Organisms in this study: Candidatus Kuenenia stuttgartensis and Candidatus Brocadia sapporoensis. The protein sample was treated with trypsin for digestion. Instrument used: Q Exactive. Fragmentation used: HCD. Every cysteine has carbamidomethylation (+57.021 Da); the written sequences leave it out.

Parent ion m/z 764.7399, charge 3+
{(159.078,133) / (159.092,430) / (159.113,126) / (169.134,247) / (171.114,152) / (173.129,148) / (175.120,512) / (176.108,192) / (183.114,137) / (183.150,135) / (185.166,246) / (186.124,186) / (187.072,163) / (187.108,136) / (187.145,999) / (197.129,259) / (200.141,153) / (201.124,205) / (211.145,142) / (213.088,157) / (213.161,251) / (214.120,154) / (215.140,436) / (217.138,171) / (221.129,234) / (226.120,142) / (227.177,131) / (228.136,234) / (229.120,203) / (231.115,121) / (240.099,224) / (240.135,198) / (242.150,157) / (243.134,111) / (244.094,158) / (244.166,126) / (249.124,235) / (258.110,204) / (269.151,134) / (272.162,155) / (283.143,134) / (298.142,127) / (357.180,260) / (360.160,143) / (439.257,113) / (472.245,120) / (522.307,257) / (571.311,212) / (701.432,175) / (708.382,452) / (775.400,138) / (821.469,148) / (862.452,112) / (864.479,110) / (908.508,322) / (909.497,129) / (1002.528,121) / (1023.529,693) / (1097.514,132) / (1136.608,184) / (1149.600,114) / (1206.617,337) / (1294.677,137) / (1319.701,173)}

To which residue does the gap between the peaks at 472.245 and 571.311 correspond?
The spacing of 99.066 matches valine (V), whose residue mass is 99.068.

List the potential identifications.
TIEQVLQDAGTLN(deam)SIWSFLR, confident

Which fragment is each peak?
187.15 [a2], 1023.53 [y8], 175.12 [y1], 708.38 [y5], 215.14 [b2], 159.09 [imm W], 908.51 [y7], 357.18 [int(EQV)], 197.13 [b2-H2O], 522.31 [y4], 571.31 [b5], 1136.61 [y9], 244.09 [int(DAG)], 272.16 [int(GTL)], 821.47 [y6], 1294.68 [y11], 472.25 [b4]